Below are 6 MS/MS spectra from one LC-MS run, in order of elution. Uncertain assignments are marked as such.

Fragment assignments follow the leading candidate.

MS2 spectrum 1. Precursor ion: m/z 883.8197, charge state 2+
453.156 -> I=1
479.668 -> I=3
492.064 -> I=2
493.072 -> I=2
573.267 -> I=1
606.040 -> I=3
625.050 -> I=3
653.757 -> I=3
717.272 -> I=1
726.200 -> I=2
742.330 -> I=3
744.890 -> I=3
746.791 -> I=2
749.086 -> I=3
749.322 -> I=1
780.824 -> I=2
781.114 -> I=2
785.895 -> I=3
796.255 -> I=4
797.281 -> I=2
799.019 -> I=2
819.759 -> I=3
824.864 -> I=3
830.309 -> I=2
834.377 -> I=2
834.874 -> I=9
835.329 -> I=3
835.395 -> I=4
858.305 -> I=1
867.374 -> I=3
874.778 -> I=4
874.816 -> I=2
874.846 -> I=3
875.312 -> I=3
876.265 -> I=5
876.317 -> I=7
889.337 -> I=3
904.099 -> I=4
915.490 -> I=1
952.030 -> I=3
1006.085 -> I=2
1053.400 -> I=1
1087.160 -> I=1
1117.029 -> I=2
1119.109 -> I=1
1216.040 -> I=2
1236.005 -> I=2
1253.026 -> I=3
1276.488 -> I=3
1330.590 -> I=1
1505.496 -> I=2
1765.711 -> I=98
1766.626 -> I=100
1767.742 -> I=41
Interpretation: not identified

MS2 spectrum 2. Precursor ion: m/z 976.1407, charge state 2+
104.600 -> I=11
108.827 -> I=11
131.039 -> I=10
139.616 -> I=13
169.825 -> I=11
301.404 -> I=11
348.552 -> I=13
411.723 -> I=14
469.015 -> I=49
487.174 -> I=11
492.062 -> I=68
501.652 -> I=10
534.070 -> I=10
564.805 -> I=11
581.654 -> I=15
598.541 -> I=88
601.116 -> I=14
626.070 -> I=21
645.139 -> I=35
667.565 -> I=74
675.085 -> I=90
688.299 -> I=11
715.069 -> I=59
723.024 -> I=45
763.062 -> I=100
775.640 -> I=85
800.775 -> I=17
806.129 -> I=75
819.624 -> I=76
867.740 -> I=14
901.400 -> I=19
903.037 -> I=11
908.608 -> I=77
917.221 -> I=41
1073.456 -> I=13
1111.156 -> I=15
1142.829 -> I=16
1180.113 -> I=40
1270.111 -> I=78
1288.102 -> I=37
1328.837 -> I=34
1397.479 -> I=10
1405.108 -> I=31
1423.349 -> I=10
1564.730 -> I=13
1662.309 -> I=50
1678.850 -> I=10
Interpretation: unassigned

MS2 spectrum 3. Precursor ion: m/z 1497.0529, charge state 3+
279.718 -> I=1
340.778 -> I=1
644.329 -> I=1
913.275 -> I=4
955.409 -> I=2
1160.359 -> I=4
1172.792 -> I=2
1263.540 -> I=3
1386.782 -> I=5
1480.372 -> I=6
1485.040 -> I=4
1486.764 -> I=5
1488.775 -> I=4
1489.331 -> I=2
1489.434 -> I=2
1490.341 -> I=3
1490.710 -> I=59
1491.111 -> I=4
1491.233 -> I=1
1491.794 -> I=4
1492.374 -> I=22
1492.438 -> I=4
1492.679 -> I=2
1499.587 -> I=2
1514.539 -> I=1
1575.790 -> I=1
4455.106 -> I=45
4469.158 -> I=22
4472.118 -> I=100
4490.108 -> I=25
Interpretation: no confident match

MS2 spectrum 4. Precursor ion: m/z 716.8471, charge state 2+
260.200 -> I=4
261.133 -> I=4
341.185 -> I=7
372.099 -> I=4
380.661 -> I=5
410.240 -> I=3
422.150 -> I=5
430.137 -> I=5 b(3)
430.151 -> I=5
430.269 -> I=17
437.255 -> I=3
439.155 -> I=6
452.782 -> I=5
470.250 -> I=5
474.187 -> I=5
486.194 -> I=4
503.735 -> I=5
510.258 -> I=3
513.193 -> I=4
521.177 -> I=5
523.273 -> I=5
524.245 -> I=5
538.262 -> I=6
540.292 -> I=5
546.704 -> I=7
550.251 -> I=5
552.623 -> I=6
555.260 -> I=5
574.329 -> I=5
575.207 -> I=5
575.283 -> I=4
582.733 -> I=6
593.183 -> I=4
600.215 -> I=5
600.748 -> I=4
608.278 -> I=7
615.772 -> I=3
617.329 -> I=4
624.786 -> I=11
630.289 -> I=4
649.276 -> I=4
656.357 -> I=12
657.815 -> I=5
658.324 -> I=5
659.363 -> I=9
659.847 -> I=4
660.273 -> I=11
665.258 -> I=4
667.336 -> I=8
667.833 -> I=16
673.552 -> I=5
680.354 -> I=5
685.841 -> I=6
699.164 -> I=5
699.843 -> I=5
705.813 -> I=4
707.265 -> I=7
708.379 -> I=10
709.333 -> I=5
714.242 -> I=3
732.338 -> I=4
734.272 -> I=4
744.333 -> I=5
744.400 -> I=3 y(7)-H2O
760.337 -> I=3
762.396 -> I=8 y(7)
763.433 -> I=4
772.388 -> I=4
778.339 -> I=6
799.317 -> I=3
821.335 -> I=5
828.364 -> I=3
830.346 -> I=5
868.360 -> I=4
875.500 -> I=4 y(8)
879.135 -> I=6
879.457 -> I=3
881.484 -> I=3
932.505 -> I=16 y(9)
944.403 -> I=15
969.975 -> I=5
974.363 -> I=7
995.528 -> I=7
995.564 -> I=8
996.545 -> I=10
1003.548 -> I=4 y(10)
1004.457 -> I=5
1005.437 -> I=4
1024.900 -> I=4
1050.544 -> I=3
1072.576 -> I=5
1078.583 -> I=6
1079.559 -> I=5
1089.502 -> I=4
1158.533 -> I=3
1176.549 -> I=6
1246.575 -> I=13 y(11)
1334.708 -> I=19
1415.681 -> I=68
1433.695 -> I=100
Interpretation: SVY[Phospho]AGLQTASVEK
How sure: 45%
Close rivals: something unlisted 55%

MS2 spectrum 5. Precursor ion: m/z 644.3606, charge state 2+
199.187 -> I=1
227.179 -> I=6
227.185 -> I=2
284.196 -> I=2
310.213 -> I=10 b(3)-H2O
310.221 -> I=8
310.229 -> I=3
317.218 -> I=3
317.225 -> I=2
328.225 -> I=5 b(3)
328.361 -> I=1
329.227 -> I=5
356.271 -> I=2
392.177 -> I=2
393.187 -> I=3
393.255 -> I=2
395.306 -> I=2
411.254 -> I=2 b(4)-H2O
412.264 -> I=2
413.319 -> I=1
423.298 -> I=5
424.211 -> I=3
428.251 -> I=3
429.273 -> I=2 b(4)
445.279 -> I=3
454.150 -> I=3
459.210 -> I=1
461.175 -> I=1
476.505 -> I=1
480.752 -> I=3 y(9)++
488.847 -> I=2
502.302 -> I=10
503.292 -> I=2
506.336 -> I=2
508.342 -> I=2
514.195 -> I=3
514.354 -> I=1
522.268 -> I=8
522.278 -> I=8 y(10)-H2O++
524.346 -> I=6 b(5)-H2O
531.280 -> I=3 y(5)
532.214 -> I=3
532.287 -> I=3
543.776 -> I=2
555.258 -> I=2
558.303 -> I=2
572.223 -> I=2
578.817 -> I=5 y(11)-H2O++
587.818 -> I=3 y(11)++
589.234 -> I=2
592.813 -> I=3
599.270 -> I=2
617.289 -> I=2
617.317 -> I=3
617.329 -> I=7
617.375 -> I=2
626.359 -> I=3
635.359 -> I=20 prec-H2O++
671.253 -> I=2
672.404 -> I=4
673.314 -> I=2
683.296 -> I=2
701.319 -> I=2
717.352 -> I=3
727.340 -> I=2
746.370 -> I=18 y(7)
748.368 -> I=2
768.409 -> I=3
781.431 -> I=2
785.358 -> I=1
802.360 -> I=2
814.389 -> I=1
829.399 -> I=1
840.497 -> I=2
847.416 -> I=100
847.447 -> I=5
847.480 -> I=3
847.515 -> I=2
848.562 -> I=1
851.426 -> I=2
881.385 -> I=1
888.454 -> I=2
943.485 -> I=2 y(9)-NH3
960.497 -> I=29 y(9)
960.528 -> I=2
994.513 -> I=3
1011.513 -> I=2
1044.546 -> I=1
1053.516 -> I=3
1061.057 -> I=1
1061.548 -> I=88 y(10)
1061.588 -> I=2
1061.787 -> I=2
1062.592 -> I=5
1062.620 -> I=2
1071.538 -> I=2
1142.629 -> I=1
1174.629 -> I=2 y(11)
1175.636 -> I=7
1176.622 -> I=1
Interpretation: LLTTLQSAQGQK
How sure: 40%
Close rivals: something unlisted 60%

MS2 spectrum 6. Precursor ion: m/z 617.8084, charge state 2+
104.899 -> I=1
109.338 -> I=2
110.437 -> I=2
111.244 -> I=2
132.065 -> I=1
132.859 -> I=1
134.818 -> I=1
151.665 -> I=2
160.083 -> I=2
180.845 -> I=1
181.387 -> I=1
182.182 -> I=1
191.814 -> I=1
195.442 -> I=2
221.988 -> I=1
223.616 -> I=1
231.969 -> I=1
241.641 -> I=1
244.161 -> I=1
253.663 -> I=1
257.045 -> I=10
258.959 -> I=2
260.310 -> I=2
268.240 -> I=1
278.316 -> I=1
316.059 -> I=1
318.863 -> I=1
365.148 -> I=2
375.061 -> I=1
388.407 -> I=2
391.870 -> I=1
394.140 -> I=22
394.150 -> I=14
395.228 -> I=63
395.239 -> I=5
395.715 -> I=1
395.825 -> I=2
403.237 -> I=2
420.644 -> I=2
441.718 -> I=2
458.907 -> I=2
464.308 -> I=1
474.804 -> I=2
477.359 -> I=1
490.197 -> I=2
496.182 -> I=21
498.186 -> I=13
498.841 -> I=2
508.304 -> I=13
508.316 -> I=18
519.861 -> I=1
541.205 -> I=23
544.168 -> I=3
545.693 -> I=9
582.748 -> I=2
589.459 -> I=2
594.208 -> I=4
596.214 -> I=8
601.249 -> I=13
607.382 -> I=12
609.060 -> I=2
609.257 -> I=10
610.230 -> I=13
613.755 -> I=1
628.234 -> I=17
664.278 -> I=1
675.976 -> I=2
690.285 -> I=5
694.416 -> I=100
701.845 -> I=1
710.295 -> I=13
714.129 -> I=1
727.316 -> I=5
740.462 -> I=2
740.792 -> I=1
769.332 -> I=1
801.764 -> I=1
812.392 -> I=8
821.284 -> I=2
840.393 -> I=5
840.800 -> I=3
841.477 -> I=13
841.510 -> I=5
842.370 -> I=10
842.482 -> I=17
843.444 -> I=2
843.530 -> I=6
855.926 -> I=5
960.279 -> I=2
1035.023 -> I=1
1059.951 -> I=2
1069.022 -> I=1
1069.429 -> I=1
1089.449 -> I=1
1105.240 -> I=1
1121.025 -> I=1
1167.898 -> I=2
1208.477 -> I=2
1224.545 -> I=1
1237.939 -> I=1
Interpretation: unknown

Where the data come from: The sample derives from Homo sapiens. Conditions of this sample: strain: HEK293T; material: cell lysate; extract: TiO2 phosphopeptide enrichment. The protein sample was treated with trypsin for digestion.